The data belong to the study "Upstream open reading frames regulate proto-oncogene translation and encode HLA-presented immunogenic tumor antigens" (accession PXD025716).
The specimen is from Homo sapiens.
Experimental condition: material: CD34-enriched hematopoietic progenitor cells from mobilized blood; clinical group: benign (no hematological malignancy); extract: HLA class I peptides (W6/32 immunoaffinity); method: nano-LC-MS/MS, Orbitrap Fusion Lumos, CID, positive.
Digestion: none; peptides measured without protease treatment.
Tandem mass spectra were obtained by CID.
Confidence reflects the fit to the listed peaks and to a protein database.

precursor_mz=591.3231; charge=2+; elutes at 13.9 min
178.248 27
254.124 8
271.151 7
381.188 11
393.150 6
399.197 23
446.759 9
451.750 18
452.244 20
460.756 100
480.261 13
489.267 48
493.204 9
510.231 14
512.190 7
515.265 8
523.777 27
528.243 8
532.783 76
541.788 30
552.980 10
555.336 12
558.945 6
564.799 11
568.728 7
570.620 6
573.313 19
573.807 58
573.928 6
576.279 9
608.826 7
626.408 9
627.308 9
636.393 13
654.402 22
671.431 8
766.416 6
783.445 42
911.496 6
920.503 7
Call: NRVGKVEHGSV
Match confidence: 0.99
Mass error: +0.3 ppm | Cleavages seen: 7 of 10 | Protein: Talin-1 (TLN1, Q9Y490) | Organism: Homo sapiens | Order taken from the database: N1-R2, V3-K5
Fragment matches: [(254.124, "b2-NH3"), (271.151, "b2"), (381.188, "y4-H2O"), (399.197, "y4"), (451.750, "b8-H2O++"), (452.244, "b8-NH3++"), (460.756, "b8++"), (480.261, "b9-H2O++"), (489.267, "b9++"), (510.231, "y5-H2O"), (523.777, "b10-H2O++"), (528.243, "y5"), (532.783, "b10++"), (555.336, "b5"), (626.408, "a6"), (627.308, "y6"), (636.393, "b6-H2O"), (654.402, "b6"), (766.416, "b7-NH3"), (783.445, "b7"), (911.496, "y9"), (920.503, "b8")]